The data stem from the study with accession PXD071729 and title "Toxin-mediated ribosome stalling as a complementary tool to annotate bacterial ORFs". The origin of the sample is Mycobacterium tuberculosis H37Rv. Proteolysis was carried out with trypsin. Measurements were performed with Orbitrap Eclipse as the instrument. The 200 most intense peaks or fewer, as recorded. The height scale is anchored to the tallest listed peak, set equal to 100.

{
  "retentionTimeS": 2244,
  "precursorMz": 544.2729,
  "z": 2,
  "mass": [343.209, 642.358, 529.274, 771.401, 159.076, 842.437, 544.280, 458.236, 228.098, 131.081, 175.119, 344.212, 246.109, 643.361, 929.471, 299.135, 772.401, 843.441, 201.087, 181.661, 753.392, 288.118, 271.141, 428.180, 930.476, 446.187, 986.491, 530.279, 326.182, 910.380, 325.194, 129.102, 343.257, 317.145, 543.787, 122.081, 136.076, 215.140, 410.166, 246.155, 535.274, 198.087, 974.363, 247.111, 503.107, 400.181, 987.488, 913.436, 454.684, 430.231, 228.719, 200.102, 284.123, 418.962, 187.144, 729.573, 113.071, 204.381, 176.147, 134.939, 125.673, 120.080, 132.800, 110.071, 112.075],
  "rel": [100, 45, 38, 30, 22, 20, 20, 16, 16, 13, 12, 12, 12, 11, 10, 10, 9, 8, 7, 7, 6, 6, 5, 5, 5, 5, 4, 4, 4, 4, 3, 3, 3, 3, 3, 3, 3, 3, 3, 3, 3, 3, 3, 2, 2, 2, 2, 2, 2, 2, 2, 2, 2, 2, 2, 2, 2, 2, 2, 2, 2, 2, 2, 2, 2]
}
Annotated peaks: 343.21 (y3) | 642.36 (y6) | 529.27 (y5) | 771.40 (y7) | 159.08 (b2) | 842.44 (y8) | 458.24 (y4) | 228.10 (b3-H2O) | 131.08 (a2) | 175.12 (y1) | 344.21 (y3 isotope) | 246.11 (b3) | 643.36 (y6 isotope) | 929.47 (y9) | 299.14 (b4-H2O) | 772.40 (y7 isotope) | 843.44 (y8 isotope) | 201.09 (internal AE) | 753.39 (y7-H2O) | 288.12 (internal SAE) | 428.18 (b5-H2O) | 930.48 (y9 isotope) | 446.19 (b5) | 986.49 (y10) | 530.28 (y5 isotope) | 326.18 (y3-NH3) | 317.15 (b4) | 246.16 (y2) | 535.27 (precursor-H2O^2) | 247.11 (b3 isotope) | 987.49 (y10 isotope) | 913.44 (b10) | 284.12 (internal ADP)
Best hit: TGSAELADPAR
Confidence: almost certain
PTMs: none
Formula: C44H74N14O18
Precursor error: +0.6 ppm
Cleavages seen: 10 of 10
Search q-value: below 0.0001
Taxon: Mycobacterium tuberculosis
Observed mass: 1086.531 Da